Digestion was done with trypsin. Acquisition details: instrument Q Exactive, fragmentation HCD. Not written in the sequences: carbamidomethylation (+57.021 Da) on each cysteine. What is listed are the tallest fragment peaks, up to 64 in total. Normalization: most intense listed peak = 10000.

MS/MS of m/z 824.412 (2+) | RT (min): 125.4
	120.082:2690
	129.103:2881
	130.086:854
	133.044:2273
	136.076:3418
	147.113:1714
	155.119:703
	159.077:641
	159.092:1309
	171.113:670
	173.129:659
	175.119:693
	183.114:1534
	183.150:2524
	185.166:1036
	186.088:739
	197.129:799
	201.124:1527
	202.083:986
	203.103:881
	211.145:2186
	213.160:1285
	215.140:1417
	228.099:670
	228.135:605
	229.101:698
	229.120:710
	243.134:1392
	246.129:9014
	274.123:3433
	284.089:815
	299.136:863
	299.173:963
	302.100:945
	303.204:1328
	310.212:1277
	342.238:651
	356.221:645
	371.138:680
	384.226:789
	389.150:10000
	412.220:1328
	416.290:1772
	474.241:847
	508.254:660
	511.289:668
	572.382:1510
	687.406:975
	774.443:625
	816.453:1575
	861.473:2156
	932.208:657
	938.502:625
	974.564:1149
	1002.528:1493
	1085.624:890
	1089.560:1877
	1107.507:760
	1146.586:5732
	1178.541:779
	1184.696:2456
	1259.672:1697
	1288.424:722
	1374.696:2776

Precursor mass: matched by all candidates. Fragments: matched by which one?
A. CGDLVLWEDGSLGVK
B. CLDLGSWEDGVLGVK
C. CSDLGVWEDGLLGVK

B - CLDLGSWEDGVLGVK.

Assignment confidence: 0.99
Assignments: y1-18 129.103 | y1-17 130.086 | a1 133.044 | y1 147.113 | imm(W) 159.092 | internal LG 171.113 | internal VL-28 185.166 | internal LD-28 201.124 | internal VL 213.160 | internal LD 229.120 | a2 246.129 | b2 274.123 | internal EDG-18 284.089 | internal EDG 302.100 | y3 303.204 | b3-18 371.138 | b3 389.150 | y4 416.290 | y6 572.382 | y7 687.406 | y8 816.453 | y9 1002.528 | y10 1089.560 | y11 1146.586 | y12 1259.672 | y13 1374.696